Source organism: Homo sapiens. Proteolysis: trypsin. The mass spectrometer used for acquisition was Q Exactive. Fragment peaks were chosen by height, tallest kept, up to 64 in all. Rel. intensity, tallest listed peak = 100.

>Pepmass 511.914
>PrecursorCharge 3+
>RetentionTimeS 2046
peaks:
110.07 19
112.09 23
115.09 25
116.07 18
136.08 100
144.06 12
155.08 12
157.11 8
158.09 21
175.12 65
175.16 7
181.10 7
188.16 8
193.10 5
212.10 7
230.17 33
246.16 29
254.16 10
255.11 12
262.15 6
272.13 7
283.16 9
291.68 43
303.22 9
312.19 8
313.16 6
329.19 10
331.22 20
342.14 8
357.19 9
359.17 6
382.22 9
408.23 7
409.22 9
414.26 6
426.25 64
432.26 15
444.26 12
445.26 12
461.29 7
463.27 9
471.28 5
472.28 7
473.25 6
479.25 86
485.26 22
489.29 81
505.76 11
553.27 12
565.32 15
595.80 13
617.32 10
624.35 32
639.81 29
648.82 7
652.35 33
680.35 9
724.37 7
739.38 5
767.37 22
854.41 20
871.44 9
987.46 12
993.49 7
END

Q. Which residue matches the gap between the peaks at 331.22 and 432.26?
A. That is a gap of 101.04, so it matches threonine (T) (residue mass 101.05).

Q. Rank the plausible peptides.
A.
1. (+229.16)-TTGYSDRPT(+79.97)AR (prob. 99%)

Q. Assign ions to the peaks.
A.
y1	175.12
y2	246.16
b1	331.22
b2	432.26
b3	489.29
b4	652.35
b5	739.38
b6	854.41
b7²⁺	505.76
y1-H2O	157.11
y1-NH3	158.09
y3-H3PO4	329.19
y4-H3PO4	426.25
y5-H3PO4²⁺	291.68
y10-H3PO4²⁺	553.27
b2-H2O	414.26
b3-H2O	471.28
b7-NH3	993.49
b9-H3PO4²⁺	595.80
a1	303.22
a3	461.29
a4	624.35
prec-H3PO4³⁺	479.25
RP internal	254.16
DR internal	272.13
SDR internal	359.17
immonium R-NH3	112.09
immonium Y	136.08
tag ion	230.17

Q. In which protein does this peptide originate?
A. ADP-ribosylation factor GTPase-activating protein 3 (ARFGAP3, Q9NP61), residues 393 to 403.

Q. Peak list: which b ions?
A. b1, b2, b3, b4, b5, b6 and b7.